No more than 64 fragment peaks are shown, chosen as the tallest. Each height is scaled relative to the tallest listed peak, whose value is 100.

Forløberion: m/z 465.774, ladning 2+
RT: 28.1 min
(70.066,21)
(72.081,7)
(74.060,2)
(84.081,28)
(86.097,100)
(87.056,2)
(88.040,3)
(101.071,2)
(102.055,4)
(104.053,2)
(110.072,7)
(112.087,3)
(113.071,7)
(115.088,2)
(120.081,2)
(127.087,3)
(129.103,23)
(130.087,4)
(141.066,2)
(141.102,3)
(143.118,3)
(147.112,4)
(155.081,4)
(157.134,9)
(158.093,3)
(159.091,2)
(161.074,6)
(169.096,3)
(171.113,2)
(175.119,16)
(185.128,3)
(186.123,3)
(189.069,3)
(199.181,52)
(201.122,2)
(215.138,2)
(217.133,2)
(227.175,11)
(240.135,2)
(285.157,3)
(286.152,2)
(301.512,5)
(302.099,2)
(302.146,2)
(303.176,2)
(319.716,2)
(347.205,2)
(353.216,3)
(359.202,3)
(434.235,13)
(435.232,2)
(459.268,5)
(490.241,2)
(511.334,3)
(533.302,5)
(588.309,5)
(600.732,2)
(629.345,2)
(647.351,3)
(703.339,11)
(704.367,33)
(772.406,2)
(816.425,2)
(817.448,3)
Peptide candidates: {"LLGNVSATR": 0.99}
Modified residues: none
Chemical formula: C39H71N13O13
Calculated monoisotopic mass: 929.5294 Da
Matched intensity: 56%
Residues whose order the peaks leave open: A7-T8
Peak identities:
175.119 y1 +R
347.205 y3 +AT
434.235 y4 +S
533.302 y5 +V
647.351 y6 +N
704.367 y7 +G
817.448 y8 +L
227.175 b2 +LL
158.093 y1-17
629.345 y6-18
199.181 a2
143.118 int(LG-28)
171.113 int(LG)
285.157 int(LGN)
72.081 Imm-V
74.060 Imm-T
86.097 Imm-L/I
87.056 Imm-N
112.087 Imm-R-17

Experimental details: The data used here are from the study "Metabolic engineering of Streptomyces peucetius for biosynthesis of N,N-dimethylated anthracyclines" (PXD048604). The material is from Streptomyces peucetius subsp. caesius. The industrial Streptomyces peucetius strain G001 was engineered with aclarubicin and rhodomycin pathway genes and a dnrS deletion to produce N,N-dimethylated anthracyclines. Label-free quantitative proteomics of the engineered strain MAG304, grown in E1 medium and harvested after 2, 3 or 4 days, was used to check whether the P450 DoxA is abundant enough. Proteolysis: trypsin. The fragmentation method was HCD, and the measurements were made on Q Exactive HF.